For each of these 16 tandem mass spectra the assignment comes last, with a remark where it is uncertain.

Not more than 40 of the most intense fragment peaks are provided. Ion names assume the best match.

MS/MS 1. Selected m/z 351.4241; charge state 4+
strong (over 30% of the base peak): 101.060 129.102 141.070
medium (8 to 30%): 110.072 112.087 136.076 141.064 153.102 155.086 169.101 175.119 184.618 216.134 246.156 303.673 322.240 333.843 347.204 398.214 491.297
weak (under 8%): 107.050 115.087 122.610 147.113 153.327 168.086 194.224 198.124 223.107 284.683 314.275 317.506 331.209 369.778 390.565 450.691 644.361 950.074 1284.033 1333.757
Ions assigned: -
Potential peptides: none found
Observed mass: 1401.667 Da

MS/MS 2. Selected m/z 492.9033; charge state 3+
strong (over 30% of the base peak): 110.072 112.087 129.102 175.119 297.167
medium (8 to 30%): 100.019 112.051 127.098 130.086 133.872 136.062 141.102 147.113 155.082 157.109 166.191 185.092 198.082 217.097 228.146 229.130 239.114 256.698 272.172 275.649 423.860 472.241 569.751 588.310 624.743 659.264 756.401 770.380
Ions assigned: -
Potential peptides: unassigned
Observed mass: 1475.688 Da

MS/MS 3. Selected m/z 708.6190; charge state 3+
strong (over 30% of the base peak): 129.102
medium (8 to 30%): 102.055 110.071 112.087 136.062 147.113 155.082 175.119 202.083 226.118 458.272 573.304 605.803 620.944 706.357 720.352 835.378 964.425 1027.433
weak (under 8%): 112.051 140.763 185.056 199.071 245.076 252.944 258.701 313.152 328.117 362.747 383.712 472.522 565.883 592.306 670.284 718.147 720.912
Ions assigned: -
Potential peptides: unassigned
Observed mass: 2122.835 Da

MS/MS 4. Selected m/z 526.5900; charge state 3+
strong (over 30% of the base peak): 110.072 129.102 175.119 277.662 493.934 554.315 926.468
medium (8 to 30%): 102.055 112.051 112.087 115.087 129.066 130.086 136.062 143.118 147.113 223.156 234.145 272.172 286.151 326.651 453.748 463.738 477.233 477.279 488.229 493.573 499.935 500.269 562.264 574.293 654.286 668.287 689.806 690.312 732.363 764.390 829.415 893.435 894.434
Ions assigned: -
Potential peptides: not identified
Observed mass: 1576.748 Da

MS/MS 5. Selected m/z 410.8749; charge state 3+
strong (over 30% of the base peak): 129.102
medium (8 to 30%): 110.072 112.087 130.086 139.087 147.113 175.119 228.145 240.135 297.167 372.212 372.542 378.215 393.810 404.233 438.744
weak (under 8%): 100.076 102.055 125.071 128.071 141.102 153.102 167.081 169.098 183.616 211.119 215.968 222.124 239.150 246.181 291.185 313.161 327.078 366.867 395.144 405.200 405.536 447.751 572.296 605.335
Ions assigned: -
Potential peptides: none found
Observed mass: 1229.603 Da

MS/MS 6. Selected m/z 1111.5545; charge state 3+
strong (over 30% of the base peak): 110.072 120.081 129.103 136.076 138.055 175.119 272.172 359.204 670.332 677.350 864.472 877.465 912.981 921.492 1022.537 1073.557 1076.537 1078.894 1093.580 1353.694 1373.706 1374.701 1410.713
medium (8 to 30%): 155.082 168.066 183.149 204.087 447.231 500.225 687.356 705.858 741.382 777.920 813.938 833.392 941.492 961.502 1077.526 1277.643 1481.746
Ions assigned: -
Potential peptides: no confident match
Observed mass: 3331.642 Da

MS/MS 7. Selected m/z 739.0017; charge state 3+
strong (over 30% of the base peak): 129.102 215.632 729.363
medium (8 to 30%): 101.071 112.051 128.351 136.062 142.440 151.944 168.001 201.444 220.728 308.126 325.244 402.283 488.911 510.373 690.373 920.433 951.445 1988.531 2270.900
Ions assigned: -
Potential peptides: unidentified
Observed mass: 2213.983 Da

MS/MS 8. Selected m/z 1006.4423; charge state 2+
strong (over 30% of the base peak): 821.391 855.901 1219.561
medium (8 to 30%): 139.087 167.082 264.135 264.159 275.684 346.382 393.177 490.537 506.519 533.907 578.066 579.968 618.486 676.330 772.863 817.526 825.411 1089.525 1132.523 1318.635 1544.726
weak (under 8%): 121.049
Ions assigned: -
Potential peptides: unknown
Observed mass: 2010.870 Da

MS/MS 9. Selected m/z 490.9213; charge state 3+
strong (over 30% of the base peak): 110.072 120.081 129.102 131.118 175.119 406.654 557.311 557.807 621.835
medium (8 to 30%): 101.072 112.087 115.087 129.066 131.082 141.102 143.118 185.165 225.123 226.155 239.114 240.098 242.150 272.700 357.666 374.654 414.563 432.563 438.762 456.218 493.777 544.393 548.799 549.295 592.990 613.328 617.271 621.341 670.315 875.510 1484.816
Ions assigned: -
Potential peptides: no reliable match
Observed mass: 1469.742 Da

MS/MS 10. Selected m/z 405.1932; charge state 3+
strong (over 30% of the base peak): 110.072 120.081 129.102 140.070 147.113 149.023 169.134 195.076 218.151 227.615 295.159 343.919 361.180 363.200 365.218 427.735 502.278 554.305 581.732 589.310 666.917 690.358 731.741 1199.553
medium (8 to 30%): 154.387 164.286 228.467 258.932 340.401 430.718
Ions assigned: y1+ +K (147.11), y2+ +A (218.15), y3+ +F (365.22), y4+ +H (502.28), y5+ +S (589.31), y5++ (295.16), y6+ +T (690.36), y1-H2O+ (129.10), immonium H (110.07), immonium F (120.08)
Potential peptides: {"QT[+79.9663]TITSHFAK": "toss-up", "QTT[+79.9663]ITSHFAK": "toss-up"}
Observed mass: 1212.558 Da

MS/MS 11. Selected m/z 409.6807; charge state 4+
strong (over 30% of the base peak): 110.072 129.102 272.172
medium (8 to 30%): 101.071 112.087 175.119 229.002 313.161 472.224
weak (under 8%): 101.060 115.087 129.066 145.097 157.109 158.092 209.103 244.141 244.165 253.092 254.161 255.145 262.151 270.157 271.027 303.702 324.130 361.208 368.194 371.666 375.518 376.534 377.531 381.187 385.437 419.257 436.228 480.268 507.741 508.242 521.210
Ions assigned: -
Potential peptides: unassigned
Observed mass: 1634.694 Da

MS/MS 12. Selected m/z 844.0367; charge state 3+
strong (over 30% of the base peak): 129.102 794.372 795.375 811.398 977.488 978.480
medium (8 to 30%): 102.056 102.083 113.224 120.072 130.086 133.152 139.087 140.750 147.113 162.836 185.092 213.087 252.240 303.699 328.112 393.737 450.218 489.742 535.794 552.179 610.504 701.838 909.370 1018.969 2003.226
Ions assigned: -
Potential peptides: no peptide assigned
Observed mass: 2529.088 Da

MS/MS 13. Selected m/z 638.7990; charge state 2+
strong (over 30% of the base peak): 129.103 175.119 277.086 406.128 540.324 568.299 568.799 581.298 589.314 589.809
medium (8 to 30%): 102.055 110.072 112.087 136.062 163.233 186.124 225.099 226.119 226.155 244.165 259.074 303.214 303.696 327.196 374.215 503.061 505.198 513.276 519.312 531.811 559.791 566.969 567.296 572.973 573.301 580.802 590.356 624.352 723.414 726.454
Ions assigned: -
Potential peptides: no peptide assigned
Observed mass: 1275.583 Da

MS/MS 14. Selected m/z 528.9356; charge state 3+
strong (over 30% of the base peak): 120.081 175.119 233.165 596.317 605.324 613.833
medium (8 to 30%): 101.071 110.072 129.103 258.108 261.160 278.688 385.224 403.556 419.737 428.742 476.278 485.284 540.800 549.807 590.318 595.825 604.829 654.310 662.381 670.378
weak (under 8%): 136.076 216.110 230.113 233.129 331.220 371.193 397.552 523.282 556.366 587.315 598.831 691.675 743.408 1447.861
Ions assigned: y1+ +R (175.12), y2+ +R (331.22), y4+ +PK (556.37), y4++ (278.69), b2+ +FI (261.16), y7-H3PO4++ (385.22), y8-H3PO4++ (428.74), y9-H3PO4++ (485.28), y10-H3PO4++ (549.81), y11-H3PO4++ (613.83), y11-NH3++ (654.31), y12-H3PO4++ (670.38), a2+ (233.17), int. QE-CO (230.11), int. QE (258.11), int. IQE (371.19), immonium Q (101.07), immonium F (120.08)
Potential peptides: {"FIQELSGSS[+79.9663]PKRR": "likely", "FIQELSGS[+79.9663]SPKRR": "long shot"}
Observed mass: 1583.785 Da

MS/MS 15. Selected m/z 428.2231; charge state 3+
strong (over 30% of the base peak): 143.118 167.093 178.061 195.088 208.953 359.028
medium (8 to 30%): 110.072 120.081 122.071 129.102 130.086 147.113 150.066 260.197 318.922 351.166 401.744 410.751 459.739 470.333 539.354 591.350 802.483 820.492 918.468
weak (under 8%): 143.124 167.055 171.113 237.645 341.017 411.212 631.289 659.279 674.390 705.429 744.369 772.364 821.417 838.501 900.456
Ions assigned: y1+ +K (147.11), y2+ +L (260.20), y4+ +PL (470.33), y7+ +PSS[+79.9663] (821.42), y7++ (411.21), y8+ +P (918.47), y8++ (459.74), b2+ +GL (171.11), y1-H2O+ (129.10), y1-NH3+ (130.09), y5-H3PO4+ (539.35), y8-H3PO4+ (820.49), y8-H2O+ (900.46), y8-H3PO4++ (410.75), a2+ (143.12), int. PPSS[+79.9663]PL (659.28), immonium H (110.07)
Potential peptides: {"GLGHPPSS[+79.9663]PLLK": "very likely", "GLGHPPS[+79.9663]SPLLK": "long shot"}
Mass error: -0.6 ppm
Intensity explained: 41%
Observed mass: 1281.647 Da
Residues whose order the peaks leave open: G1-L2, G3-H4, P6-S8, P9-L10

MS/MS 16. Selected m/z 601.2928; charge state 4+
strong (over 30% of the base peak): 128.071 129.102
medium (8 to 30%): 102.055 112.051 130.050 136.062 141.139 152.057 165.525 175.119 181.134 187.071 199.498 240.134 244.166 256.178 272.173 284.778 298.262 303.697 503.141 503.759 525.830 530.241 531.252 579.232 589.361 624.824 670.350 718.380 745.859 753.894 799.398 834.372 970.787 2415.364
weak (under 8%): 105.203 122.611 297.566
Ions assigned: -
Potential peptides: not identified
Observed mass: 2401.142 Da

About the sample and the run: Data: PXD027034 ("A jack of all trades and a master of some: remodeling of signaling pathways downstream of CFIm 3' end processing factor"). The sample was taken from Homo sapiens. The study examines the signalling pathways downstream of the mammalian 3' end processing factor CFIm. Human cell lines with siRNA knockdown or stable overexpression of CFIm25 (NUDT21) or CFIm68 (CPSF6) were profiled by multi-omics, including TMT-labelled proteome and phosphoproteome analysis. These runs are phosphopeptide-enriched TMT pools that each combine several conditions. What were the spectra measured on? Q Exactive HF.